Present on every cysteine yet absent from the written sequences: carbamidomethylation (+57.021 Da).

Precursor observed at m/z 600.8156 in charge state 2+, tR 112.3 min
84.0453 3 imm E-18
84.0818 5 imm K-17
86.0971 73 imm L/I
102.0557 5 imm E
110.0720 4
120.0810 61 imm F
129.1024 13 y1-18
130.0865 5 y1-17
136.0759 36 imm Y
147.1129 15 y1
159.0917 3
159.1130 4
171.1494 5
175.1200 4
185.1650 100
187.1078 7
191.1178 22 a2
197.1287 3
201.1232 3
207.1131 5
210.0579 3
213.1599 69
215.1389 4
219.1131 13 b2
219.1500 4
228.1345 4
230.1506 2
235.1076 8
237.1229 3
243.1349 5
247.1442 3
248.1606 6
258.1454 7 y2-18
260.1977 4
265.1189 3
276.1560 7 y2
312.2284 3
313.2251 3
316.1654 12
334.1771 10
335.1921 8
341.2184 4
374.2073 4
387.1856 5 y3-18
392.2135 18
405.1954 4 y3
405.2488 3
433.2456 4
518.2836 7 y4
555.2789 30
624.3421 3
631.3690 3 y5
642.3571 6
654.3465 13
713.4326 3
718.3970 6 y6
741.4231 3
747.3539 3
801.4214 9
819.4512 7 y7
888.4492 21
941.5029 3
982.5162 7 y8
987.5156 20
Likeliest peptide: FAYTSILEEK, probability 0.99
PTMs: none
Formula: C56H85N11O18
Monoisotopic mass: 1199.6074 Da
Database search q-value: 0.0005
Protein match: Vacuolar protein sorting-associated protein 13 (vps-13a, Q94010)
Residues: 335-344
Neutral mass: 1199.617 Da
Probable co-eluting peptide: LVVSFVYGSTK (2+, m/z 600.34): b2 213.16, y2 248.16, b3 312.23, y3 335.19, y4 392.21, y5 555.28, y6 654.35, y7 801.42, y8 888.45, y9 987.52

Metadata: Species in the dataset: Caenorhabditis elegans and Homo sapiens. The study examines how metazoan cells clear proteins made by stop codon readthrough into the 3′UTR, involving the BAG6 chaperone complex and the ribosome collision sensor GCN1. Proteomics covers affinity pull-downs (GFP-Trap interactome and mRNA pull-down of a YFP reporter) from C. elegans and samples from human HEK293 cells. Peptides were generated by digestion with trypsin. Data were collected with HCD fragmentation on Q Exactive HF.